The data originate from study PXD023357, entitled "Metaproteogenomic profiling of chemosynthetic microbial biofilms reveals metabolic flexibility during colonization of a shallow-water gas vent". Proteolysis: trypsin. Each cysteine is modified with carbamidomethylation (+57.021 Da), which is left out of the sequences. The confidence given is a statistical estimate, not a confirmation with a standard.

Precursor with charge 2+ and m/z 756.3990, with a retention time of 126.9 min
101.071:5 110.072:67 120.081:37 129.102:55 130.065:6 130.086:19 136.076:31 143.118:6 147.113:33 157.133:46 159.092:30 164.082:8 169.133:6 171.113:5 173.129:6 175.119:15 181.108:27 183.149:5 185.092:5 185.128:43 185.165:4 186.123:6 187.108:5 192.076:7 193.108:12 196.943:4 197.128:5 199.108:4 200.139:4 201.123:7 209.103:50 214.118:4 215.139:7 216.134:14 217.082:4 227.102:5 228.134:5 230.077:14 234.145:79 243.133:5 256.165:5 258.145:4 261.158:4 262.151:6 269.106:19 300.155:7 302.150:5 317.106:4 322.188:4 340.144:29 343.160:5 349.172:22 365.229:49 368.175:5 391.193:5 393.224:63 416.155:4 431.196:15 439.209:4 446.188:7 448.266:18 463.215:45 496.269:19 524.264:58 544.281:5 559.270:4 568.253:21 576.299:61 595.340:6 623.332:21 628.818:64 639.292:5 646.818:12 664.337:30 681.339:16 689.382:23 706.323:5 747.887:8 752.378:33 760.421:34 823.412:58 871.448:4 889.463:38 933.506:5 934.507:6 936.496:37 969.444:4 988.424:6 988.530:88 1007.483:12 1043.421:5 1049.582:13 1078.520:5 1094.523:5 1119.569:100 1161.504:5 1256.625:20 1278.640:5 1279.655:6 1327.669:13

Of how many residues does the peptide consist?
14 residues long.

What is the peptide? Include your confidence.
AIAHMVEAILNDSK (near certain)

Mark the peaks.
147.11 [y(1)], 234.15 [y(2)], 349.17 [y(3)], 463.22 [y(4)], 576.30 [y(5)], 689.38 [y(6)], 760.42 [y(7)], 889.46 [y(8)], 988.53 [y(9)], 1119.57 [y(10)], 1256.63 [y(11)], 628.82 [y(11)++], 1327.67 [y(12)], 664.34 [y(12)++], 185.13 [b(2)], 256.17 [b(3)], 393.22 [b(4)], 524.26 [b(5)], 623.33 [b(6)], 752.38 [b(7)], 823.41 [b(8)], 936.50 [b(9)], 1049.58 [b(10)], 1278.64 [b(12)], 129.10 [y(1)-H2O], 130.09 [y(1)-NH3], 216.13 [y(2)-H2O], 446.19 [y(4)-NH3], 559.27 [y(5)-NH3], 871.45 [y(8)-H2O], 157.13 [a(2)], 365.23 [a(4)], 496.27 [a(5)], 595.34 [a(6)], 747.89 [precursor-NH3++], 181.11 [internal-AH-CO], 200.14 [internal-LN-CO], 209.10 [internal-AH], 228.13 [internal-LN], 230.08 [internal-ND], 269.11 [internal-HM], 300.16 [internal-VEA], 317.11 [internal-NDS], 322.19 [internal-IAH], 340.14 [internal-AHM], 343.16 [internal-LND], 368.18 [internal-HMV], 431.20 [internal-MVEA], 439.21 [internal-AHMV], 110.07 [immonium H]

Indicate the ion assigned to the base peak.
The annotation at m/z 1119.569 is y(10), which stands for the last 10 residues (MVEAILNDSK), charge 1+.

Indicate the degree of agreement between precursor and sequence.
By calculation the m/z is 756.3980, which means an error of +1.4 ppm.

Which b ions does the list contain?
b2, b3, b4, b5, b6, b7, b8, b9, b10 and b12.